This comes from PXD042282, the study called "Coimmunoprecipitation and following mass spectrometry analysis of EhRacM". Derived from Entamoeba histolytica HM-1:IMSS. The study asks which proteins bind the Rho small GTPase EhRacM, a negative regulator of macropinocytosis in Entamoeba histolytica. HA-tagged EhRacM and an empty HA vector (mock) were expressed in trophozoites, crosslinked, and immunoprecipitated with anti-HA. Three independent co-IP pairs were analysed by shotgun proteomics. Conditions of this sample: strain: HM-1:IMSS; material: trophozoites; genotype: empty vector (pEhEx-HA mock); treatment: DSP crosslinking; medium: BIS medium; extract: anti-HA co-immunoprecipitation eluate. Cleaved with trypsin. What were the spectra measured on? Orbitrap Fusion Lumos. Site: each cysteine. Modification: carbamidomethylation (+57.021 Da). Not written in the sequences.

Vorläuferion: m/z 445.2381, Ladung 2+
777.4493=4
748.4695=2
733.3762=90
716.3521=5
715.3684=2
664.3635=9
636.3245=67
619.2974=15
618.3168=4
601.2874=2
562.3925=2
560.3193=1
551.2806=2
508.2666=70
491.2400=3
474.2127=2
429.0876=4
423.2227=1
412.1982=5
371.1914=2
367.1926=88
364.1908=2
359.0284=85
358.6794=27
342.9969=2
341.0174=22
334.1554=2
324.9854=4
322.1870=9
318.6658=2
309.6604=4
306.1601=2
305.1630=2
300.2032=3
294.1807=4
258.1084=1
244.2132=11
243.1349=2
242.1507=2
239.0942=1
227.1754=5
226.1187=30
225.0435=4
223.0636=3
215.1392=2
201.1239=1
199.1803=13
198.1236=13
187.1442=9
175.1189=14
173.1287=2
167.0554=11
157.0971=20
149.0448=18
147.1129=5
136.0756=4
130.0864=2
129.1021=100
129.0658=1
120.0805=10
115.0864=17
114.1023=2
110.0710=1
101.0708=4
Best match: GVPQWFR - very strong
Calculated mass: 888.4606 Da; Intensity explained: 68%; Bonds covered: 5 of 6; Taxon: Entamoeba histolytica; Precursor neutral mass: 888.462 Da; Stretches of unproven order: G1-V2
Peak annotations: y1+ at 175.1189, y2+ at 322.1870, y3+ at 508.2666, y4+ at 636.3245, y4++ at 318.6658, y5+ at 733.3762, y5++ at 367.1926, b2+ at 157.0971, y2-NH3+ at 305.1630, y3-NH3+ at 491.2400, y4-H2O+ at 618.3168, y4-NH3+ at 619.2974, y5-NH3+ at 716.3521, y5-NH3++ at 358.6794, a2+ at 129.1021, int(PQ-CO) at 198.1236, int(PQ) at 226.1187, int(WF-CO) at 306.1601, int(WF) at 334.1554, int(PQW) at 412.1982, Q immonium at 101.0708, F immonium at 120.0805